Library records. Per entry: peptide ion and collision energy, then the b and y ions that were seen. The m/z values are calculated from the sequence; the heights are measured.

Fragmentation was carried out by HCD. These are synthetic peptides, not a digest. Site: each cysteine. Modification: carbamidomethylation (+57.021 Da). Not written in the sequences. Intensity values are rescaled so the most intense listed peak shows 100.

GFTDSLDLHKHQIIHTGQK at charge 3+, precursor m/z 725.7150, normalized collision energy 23
147.1128 9 y1
205.0972 21 b2
306.1448 8 b3
531.2961 20 y9(2+)
570.2994 8 y5
595.3436 17 y10(2+)
621.2878 8 b6
690.3387 28 b12(2+)
746.8808 15 b13(2+)
777.9286 29 y13(2+)
803.4229 7 b14(2+)
834.4706 28 y14(2+)
877.9866 34 y15(2+)
935.5001 48 y16(2+)
986.0240 100 y17(2+)
1015.0161 11 b18(2+)
1061.5851 9 y9

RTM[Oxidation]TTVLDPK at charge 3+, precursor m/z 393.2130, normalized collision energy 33
147.1128 33 y1
203.0994 4 b3(2+)
244.1656 100 y2
258.1561 10 b2
359.1925 6 y3
405.1915 12 b3
472.2766 6 y4
506.2391 5 b4
571.3450 9 y5
607.2868 7 b5
672.3926 2 y6
706.3552 5 b6

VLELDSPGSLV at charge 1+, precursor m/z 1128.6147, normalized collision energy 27
213.1598 5 b2
342.2024 10 b3
455.2864 3 b4
472.2766 100 y5
559.3086 23 y6
570.3134 5 b5
657.3454 12 b6
754.3981 2 b7
787.4196 4 y8
811.4196 5 b8
898.4517 14 b9
916.4622 3 y9
1011.5357 10 b10

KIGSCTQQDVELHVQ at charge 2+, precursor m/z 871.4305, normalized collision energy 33
147.0764 32 y1
242.1863 16 b2
246.1448 40 y2
299.2078 8 b3
383.2037 100 y3
386.2398 7 b4
496.2878 30 y4
509.7347 17 b9(2+)
546.2704 8 b5
559.2690 10 b10(2+)
623.7902 15 b11(2+)
625.3304 16 y5
647.3181 9 b6
680.3323 5 b12(2+)
724.3988 13 y6
748.8618 74 b13(2+)
775.3767 15 b7
798.3959 26 b14(2+)
839.4258 16 y7
903.4353 12 b8
967.4843 10 y8
1018.4622 31 b9
1117.5306 15 b10
1196.5906 8 y10
1246.5732 41 b11
1359.6573 50 b12
1500.6747 6 y13

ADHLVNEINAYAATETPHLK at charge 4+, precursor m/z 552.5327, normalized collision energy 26
147.1128 5 y1
260.1969 4 y2
298.1818 1 y5(2+)
324.1302 4 b3
325.6665 3 b6(2+)
377.5329 3 y10(3+)
390.1878 23 b7(2+)
397.2558 3 y3
401.2119 1 y11(3+)
413.2269 9 y7(2+)
437.2143 9 b4
439.2262 2 y12(3+)
446.7298 5 b8(2+)
448.7455 9 y8(2+)
476.9209 2 y13(3+)
484.2640 18 y9(2+)
494.3085 25 y4
503.7513 6 b9(2+)
536.2827 16 b5
539.2698 10 b10(2+)
565.7957 29 y10(2+)
595.3562 15 y5
601.3142 14 y11(2+)
620.8015 2 b11(2+)
650.3256 19 b6
656.3200 1 b12(2+)
658.3357 40 y12(2+)
714.8777 4 y13(2+)
724.3988 16 y6
779.3682 100 b7
825.4465 31 y7
892.4523 10 b8
896.4836 36 y8
967.5208 32 y9
1006.4952 2 b9
1077.5323 4 b10
1130.5841 9 y10
1201.6212 1 y11

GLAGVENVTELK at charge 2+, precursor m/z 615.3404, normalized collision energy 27
147.1128 11 y1
171.1128 49 b2
242.1499 23 b3
260.1969 15 y2
299.1714 19 b4
389.2395 9 y3
398.2398 19 b5
416.7242 2 y7(2+)
466.2584 8 y8(2+)
490.2871 26 y4
494.7691 4 y9(2+)
527.2824 3 b6
530.2877 47 y10(2+)
586.8297 3 y11(2+)
589.3555 9 y5
641.3253 1 b7
703.3985 31 y6
740.3937 3 b8
832.4411 100 y7
841.4414 2 b9
931.5095 21 y8
970.4840 2 b10
988.5309 76 y9
1059.5681 52 y10
1083.5681 1 b11

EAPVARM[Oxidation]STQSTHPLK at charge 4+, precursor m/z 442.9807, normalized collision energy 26
147.1128 14 y1
179.1284 2 y3(2+)
201.0870 4 b2
357.2496 27 y3
434.5592 5 y11(3+)
458.2383 52 y12(3+)
491.2610 30 y13(3+)
494.3085 4 y4
523.6119 100 y14(3+)
595.3562 3 y5
682.3882 15 y6
686.8537 22 y12(2+)
736.3879 13 y13(2+)
810.4468 8 y7